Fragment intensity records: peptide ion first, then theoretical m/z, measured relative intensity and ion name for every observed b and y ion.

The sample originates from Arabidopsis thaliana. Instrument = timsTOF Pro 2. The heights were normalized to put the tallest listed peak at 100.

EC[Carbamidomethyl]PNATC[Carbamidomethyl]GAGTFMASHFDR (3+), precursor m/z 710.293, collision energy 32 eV
661.305	71	y5
728.808	85	y13(2+)
732.342	15	y6
863.383	100	y7
871.872	87	y16(2+)
920.399	68	y17(2+)
1010.451	45	y8
1111.499	47	y9
1168.520	60	y10

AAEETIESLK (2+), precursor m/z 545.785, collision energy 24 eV
347.229	61	y3
476.271	67	y4
589.356	59	y5
690.403	100	y6
819.446	49	y7
948.488	38	y8

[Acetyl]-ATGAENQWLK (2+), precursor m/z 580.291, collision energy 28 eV
272.124	97	b3
446.276	52	y3
688.378	63	y5
817.420	74	y6
888.457	100	y7
945.479	64	y8

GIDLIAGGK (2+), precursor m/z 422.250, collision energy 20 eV
332.193	30	y4
399.224	19	b4
445.277	39	y5
558.361	20	y6
583.345	45	b6
673.388	100	y7
786.472	39	y8

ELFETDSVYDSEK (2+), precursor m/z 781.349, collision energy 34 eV
363.187	55	y3
478.214	56	y4
519.245	49	b4
620.293	100	b5
641.278	73	y5
735.320	78	b6
740.346	68	y6
827.378	40	y7
921.420	39	b8
942.405	43	y8
1043.453	50	y9
1172.495	24	y10
1319.564	74	y11

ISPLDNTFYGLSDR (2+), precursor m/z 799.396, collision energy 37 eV
377.178	74	y3
547.283	57	y5
710.347	43	y6
741.378	100	b7
857.415	44	y7
888.446	43	b8
958.463	32	y8
1072.506	42	y9
1187.533	5	y10
1300.617	5	y11

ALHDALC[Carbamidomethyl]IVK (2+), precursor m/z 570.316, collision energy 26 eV
322.187	68	b3
437.214	95	b4
519.296	90	y4
621.336	64	b6
703.417	71	y6
781.366	50	b7
818.444	100	y7
955.503	24	y8
993.519	50	b9

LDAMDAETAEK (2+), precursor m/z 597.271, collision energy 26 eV
300.155	30	b3
448.240	46	y4
546.223	100	b5
577.283	30	y5
648.320	43	y6
763.347	46	y7
894.387	68	y8
965.424	34	y9
1080.451	28	y10

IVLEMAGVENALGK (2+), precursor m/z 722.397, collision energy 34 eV
326.244	100	b3
455.286	32	b4
586.327	47	b5
631.341	68	y6
657.364	35	b6
714.385	48	b7
787.431	59	y8
858.468	22	y9
989.508	59	y10
1118.551	42	y11
1231.635	32	y12

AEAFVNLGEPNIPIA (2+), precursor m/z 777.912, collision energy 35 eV
300.192	77	y3
413.276	93	y4
624.372	82	y6
632.304	73	b6
745.388	93	b7
753.414	58	y7
931.452	60	b9
1028.505	67	b10
1037.563	62	y10
1142.548	36	b11
1255.632	100	b12

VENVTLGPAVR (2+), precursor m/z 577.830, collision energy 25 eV
343.161	96	b3
442.230	39	b4
442.277	41	y4
499.299	100	y5
543.277	58	b5
612.383	78	y6
656.361	32	b6
713.383	22	b7
713.430	87	y7
812.499	87	y8
881.473	20	b9
926.542	79	y9

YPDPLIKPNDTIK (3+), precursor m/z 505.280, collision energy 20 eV
408.235	100	y7(2+)
476.271	68	y4
569.845	69	y10(2+)
675.885	30	y12(2+)
687.367	32	y6
699.371	57	b6
815.462	29	y7

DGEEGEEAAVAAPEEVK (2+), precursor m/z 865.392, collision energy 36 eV
504.266	53	y4
601.319	67	y5
617.205	71	b6
672.356	77	y6
743.393	90	y7
817.285	55	b8
842.462	69	y8
888.322	49	b9
913.499	56	y9
984.536	23	y10
987.390	100	b10
1058.427	14	b11
1113.579	82	y11
1299.643	54	y13
1484.602	48	b15
1583.671	6	b16

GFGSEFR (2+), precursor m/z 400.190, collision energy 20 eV
262.119	25	b3
322.187	41	y2
451.230	28	y3
538.262	41	y4
595.283	100	y5